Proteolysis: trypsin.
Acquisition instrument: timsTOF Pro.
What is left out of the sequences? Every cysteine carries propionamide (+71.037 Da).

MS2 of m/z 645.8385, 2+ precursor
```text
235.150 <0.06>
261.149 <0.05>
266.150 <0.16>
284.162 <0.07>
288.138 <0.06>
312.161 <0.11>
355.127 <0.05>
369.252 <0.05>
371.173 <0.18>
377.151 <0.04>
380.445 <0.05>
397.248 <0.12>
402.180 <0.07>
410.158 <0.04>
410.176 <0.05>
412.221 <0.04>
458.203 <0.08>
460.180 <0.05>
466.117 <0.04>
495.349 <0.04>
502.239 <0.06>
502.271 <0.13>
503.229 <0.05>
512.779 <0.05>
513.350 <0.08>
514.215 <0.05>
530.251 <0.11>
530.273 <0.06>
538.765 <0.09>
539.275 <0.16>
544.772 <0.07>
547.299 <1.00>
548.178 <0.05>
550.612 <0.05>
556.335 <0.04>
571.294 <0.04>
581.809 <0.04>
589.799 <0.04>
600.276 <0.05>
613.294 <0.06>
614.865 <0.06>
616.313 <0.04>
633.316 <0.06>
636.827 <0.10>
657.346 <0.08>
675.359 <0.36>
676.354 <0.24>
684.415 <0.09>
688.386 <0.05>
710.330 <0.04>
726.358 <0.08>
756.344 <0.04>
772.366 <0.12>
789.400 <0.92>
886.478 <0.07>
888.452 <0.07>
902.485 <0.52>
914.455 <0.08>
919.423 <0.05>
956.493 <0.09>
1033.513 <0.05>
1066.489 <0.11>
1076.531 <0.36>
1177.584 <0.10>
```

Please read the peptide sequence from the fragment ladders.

Charge 2+ and m/z 645.8385 put the neutral mass of the precursor at 1289.662 Da.

Series: y; read from: C-terminus; start: water plus a proton (19.018):
y ion 547.299: +528.281 = residues not identified by this step
y ion 675.359: +128.060 = Q
y ion 789.400: +114.041 = N
y ion 902.485: +113.085 = L/I
y ion 1076.531: +174.046 = C(+71.04)
y ion 1177.584: +101.053 = T
Gap from the last y ion to MH+: 113.09 = L/I

We read the b series from the N-terminus, starting from a proton (1.007):
b ion 502.271: +501.264 = residues not identified by this step
b ion 616.313: +114.042 = N

Result: LTCLNQ[528.281], incomplete where a mass is shown. L is written for L/I.

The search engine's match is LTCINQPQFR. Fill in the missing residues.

The gap of 528.281 is PQFR, calculated 528.281.
Total: 1289.655 Da calculated, 1289.662 Da from the precursor.

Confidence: 0.99
Interpreted peaks: [(547.299, "y4"), (675.359, "y5 +Q"), (789.400, "y6 +N"), (902.485, "y7 +I"), (1076.531, "y8 +C"), (538.765, "y8++"), (1177.584, "y9 +T"), (502.271, "b4"), (616.313, "b5 +N"), (530.273, "y4-NH3"), (530.251, "y8-NH3++"), (371.173, "b3-H2O"), (726.358, "b6-H2O"), (636.827, "prec-H2O++"), (288.138, "int. CI"), (402.180, "int. CIN"), (503.229, "int. TCIN")]